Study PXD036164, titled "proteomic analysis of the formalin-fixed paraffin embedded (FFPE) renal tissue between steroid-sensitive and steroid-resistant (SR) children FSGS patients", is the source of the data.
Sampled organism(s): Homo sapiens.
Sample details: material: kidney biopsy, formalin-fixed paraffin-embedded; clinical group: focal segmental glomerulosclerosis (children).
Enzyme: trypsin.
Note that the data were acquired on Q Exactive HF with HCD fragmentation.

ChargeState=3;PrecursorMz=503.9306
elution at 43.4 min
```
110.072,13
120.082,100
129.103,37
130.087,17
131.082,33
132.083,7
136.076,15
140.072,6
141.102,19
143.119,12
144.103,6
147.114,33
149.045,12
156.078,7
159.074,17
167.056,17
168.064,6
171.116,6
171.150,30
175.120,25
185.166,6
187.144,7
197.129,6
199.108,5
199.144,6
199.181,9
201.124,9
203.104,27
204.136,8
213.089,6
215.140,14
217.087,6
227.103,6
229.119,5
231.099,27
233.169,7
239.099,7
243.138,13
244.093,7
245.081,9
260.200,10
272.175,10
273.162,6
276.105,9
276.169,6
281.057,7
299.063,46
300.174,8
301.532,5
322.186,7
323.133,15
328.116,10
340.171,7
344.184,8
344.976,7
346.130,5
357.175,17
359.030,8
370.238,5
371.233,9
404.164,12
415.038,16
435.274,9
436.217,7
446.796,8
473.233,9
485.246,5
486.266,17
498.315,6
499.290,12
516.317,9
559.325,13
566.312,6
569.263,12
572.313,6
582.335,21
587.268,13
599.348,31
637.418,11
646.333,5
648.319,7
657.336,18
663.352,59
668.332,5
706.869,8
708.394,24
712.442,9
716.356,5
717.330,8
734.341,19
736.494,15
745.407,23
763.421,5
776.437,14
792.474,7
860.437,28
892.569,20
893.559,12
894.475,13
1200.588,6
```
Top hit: TELENFIM[Oxidation]QQIK (prob. 99%)
PTMs: oxidation on M8; Molecular formula: C66H108N16O22S; Mass error: +10.2 ppm; Explained intensity: 33%; Bond coverage: 9 of 11; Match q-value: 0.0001; Taxon: Homo sapiens; Neutral mass: 1508.770 Da
Peak assignments:
120.082	imm(F)
129.103	y_1-H2O+
130.087	y_1-NH3+
147.114	y_1+
203.104	a_2+
213.089	b_2-H2O+
231.099	b_2+
260.200	y_2+
344.184	b_3+
371.233	y_3-NH3+
404.164	int(M[Oxidation]QQ)
473.233	b_4+
499.290	y_4-NH3+
516.317	y_4+
569.263	b_5-H2O+
587.268	b_5+
646.333	y_5-NH3+
663.352	y_5+
712.442	y_6-CH4SO+
734.341	b_6+
776.437	y_6+